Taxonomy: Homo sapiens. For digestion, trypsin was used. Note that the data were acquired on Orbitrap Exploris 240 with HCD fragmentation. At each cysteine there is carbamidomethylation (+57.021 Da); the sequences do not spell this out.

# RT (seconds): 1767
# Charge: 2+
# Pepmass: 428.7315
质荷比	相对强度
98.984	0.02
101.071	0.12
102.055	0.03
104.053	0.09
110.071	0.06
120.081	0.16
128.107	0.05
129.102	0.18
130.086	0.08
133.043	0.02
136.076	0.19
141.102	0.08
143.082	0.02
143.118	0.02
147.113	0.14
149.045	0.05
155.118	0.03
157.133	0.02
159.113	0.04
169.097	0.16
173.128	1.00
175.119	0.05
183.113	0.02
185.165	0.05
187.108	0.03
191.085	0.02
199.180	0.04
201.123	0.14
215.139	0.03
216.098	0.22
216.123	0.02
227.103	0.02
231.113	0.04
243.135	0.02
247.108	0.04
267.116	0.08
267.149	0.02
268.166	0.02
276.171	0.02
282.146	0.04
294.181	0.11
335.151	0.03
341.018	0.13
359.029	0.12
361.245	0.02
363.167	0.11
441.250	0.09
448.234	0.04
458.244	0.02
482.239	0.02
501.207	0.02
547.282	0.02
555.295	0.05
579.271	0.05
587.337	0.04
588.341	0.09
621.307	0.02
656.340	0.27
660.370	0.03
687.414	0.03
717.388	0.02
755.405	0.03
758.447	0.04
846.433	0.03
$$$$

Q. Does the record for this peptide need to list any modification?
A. Nope.

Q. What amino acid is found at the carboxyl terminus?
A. Lysine, K.

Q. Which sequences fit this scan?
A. TVTNFFK
Certainty: very high, 99%

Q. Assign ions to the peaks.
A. 147.113 [y1 +K], 294.181 [y2 +F], 441.250 [y3 +F], 555.295 [y4 +N], 656.340 [y5 +T], 755.405 [y6 +V], 201.123 [b2 +TV], 129.102 [y1-H2O], 130.086 [y1-NH3], 276.171 [y2-H2O], 183.113 [b2-H2O], 173.128 [a2], 216.098 [internal TN], 363.167 [internal TNF], 120.081 [imm F]

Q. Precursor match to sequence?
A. -0.7 ppm, based on a calculated m/z of 428.7318.

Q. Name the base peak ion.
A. m/z 173.128 is labelled a2, which refers to the first 2 residues (TV), charge 1+, minus CO.

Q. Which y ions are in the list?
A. y1, y2, y3, y4, y5 and y6.